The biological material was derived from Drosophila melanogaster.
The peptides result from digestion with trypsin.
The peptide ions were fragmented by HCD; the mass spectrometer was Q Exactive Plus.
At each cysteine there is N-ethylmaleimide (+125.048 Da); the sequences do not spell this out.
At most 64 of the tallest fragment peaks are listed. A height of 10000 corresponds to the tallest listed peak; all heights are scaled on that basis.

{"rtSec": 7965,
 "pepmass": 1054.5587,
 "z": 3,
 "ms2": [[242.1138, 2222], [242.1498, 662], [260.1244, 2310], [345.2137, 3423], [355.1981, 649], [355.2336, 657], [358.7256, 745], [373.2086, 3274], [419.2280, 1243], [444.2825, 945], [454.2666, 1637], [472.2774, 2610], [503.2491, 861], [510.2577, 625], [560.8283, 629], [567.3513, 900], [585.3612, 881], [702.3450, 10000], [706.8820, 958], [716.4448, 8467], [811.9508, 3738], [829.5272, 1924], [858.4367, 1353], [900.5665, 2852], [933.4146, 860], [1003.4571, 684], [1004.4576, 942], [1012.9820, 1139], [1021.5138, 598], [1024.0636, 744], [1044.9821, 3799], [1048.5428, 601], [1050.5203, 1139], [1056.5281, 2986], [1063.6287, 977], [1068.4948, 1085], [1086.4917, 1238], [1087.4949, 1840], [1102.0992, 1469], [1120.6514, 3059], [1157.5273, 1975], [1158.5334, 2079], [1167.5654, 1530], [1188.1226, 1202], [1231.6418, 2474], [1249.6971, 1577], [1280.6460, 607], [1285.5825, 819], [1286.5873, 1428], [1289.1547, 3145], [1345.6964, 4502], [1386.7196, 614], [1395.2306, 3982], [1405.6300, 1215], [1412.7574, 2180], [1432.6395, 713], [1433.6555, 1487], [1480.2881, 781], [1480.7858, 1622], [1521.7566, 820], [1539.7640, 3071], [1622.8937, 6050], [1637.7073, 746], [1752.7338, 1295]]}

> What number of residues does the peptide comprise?
Number of residues: 30.

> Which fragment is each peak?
{"y6": 716.4448, "y6^2": 358.7256, "y7 +L": 829.5272, "y8 +A": 900.5665, "y9 +Y": 1063.6287, "y10 +G": 1120.6514, "y10^2": 560.8283, "y11 +E": 1249.6971, "y12 +Y": 1412.7574, "y12^2": 706.8820, "y14 +PI": 1622.8937, "y14^2": 811.9508, "y18^2": 1024.0636, "y20^2 +GV": 1102.0992, "y22^2 +GD": 1188.1226, "y23^2 +S": 1231.6418, "y24^2 +D": 1289.1547, "y25^2 +L": 1345.6964, "y26^2 +V": 1395.2306, "y28^2 +GI": 1480.2881, "b3 +TTG": 260.1244, "b4 +I": 373.2086, "b5 +V": 472.2774, "b6 +L": 585.3612, "b16": 1539.7640, "b20^2": 1021.5138, "y24-NH3^2": 1280.6460, "y26-NH3^2": 1386.7196, "b3-H2O": 242.1138, "b4-H2O": 355.1981, "b5-H2O": 454.2666, "b6-H2O": 567.3513, "b16-H2O": 1521.7566, "a4": 345.2137, "a5": 444.2825, "prec-H2O^3": 1048.5428, "int. PIYE": 503.2491, "y28^2 isotope": 1480.7858}

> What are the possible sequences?
1. TTGIVLDSGDGVSHTVPIYEGYALPHAILR(+10.01)	very high, 99%

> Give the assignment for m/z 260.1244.
The identity of the m/z 260.1244 peak is b3: the first 3 residues (TTG), charge 1+.

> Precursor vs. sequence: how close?
Against the calculated m/z of 1054.5550, the error is +3.5 ppm.

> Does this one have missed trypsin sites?
None present.